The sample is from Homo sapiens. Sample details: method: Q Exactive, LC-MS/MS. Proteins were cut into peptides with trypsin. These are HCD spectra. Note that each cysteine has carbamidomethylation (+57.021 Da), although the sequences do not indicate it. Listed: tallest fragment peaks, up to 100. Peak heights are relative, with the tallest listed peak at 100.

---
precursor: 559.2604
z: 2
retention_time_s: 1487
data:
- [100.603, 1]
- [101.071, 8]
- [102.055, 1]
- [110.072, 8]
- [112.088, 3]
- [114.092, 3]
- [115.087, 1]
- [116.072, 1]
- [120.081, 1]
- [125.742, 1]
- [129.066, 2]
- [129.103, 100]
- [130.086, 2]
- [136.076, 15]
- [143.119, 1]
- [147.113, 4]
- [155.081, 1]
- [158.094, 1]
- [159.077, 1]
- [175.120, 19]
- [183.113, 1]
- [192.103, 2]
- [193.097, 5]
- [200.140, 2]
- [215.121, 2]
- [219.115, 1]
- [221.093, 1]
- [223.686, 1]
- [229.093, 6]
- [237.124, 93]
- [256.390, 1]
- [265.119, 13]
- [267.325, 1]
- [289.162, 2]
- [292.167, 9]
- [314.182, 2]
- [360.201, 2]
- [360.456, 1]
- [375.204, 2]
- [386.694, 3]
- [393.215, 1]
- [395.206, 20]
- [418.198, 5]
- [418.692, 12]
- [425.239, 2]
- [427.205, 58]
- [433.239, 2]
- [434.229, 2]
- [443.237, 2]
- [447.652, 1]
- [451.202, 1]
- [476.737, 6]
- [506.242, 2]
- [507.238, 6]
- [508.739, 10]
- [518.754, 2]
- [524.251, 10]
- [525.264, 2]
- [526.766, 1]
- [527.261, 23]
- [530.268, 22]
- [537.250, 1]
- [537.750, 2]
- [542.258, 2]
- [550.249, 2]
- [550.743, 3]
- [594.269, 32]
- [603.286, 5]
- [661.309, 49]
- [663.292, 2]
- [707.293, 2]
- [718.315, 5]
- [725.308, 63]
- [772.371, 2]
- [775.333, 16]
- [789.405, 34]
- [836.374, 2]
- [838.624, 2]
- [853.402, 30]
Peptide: TYKMSM[Oxidation]ANR (confidence 0.99)
Modified residues: oxidation on M6; Chemical formula: C45H76N14O15S2; Intensity explained: 72%; Bond coverage: 8 of 8; Observed mass: 1116.506 Da
Matched peaks: 175.120 y1+, 289.162 y2+, 360.201 y3+, 507.238 y4+, 594.269 y5+, 725.308 y6+, 853.402 y7+, 427.205 y7++, 508.739 y8++, 265.119 b2+, 393.215 b3+, 524.251 b4+, 158.094 y1-NH3+, 443.237 y4-CH4SO+, 530.268 y5-CH4SO+, 661.309 y6-CH4SO+, 707.293 y6-H2O+, 789.405 y7-CH4SO+, 836.374 y7-NH3+, 395.206 y7-CH4SO++, 418.198 y7-H2O++, 418.692 y7-NH3++, 476.737 y8-CH4SO++, 375.204 b3-H2O+, 506.242 b4-H2O+, 237.124 a2+, 527.261 parent-CH4SO++, 550.249 parent-H2O++, 550.743 parent-NH3++, 292.167 internal YK, 112.088 immonium R-NH3, 136.076 immonium Y